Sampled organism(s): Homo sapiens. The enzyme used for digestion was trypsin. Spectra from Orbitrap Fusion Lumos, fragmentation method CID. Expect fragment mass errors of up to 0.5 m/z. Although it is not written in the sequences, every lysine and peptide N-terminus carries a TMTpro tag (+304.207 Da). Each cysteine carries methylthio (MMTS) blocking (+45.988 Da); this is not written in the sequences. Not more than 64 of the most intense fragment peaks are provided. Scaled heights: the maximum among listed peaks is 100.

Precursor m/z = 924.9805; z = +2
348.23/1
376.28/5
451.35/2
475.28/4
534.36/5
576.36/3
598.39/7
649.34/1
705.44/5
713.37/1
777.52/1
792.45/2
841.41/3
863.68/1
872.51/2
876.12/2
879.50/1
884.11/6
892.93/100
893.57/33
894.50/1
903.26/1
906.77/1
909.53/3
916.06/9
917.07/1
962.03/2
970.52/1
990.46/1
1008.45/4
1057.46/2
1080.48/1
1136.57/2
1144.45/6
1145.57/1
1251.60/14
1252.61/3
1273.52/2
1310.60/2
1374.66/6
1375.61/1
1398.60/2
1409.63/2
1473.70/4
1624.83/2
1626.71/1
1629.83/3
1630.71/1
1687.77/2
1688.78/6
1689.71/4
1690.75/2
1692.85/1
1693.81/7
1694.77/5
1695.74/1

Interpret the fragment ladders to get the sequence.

A neutral mass of 1847.946 Da follows from the precursor at m/z 924.9805 with charge 2+.

y ions in order from the C-terminus, measured from water plus a proton (19.018):
y1 451.35: +432.33 = K(+304.21)
y2 598.39: +147.04 = maybe F, or M(+15.99)
y3 713.37: +114.98 = D
y4 841.41: +128.04 = Q
y? 1144.45: +303.04 = a gap that could be F + R, or M(+15.99) + R
y? 1374.66: +230.21 = a gap that could be D + D, or E + T, or M + V
y? 1473.70: +99.04 = V
MH+ - last y ion: 375.25 = A with the terminal +304.21

b ladder (N-terminus first), start = proton (1.007):
b1 376.28: +375.27 = A with the terminal +304.21
b2 475.28: +99.00 = V
b3 576.36: +101.08 = T
b4 705.44: +129.08 = E
b5 792.45: +87.01 = S
b6 879.50: +87.05 = S
b7 1008.45: +128.95 = E
b8 1136.57: +128.12 = Q
b9 1251.60: +115.03 = D
b10 1398.60: +147.00 = maybe F, or M(+15.99)
From the last b ion up to MH+ less water: 432.34 = K(+304.21)

What the steps support is AVTESSEQD[gap 147.00]K; they leave the rest open.

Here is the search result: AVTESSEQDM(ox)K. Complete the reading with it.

M(ox) accounts for the 147.00 gap (calc. 147.035).
Calculated mass 1847.943 Da; observed 1847.946 Da.

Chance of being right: 99%
What each peak is: 1251.60 [b9], 916.06 [precursor-H2O++], 598.39 [y2], 1374.66 [y9], 1144.45 [y7], 376.28 [b1], 705.44 [b4], 1473.70 [y10], 1008.45 [b7], 475.28 [b2], 576.36 [b3], 841.41 [y4], 1252.61 [b9 isotope], 1136.57 [b8], 1398.60 [b10], 792.45 [b5], 451.35 [y1], 713.37 [y3], 879.50 [b6], 348.23 [a1], 1375.61 [y9 isotope], 1145.57 [y7 isotope], 990.46 [b7-H2O]